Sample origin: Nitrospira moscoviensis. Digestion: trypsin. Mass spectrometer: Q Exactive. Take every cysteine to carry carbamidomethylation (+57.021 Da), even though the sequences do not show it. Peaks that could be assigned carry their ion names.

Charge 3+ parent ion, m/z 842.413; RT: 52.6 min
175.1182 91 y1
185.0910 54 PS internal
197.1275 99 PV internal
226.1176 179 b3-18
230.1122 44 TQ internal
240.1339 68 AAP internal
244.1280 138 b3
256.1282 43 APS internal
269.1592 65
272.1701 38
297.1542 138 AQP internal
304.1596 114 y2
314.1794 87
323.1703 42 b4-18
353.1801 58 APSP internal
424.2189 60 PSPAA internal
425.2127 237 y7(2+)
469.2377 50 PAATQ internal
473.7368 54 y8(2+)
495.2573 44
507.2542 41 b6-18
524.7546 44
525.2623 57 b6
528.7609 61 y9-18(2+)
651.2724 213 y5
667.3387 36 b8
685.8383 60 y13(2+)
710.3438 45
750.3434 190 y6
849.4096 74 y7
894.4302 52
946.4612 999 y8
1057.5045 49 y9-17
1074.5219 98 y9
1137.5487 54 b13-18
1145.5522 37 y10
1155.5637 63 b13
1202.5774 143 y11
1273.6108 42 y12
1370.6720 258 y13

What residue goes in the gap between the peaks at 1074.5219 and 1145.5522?
The residue matching the gap of 71.0303 is alanine (A), residue mass 71.0371.

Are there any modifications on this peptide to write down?
No.

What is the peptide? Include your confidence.
TAAPSPAATQTSAPAGAQPVVSMEER
Assignment confidence: near certain, 99%

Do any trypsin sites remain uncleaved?
None were missed.

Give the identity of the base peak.
m/z 946.4612 is y8: the last 8 residues (PVVSMEER), charge 1+.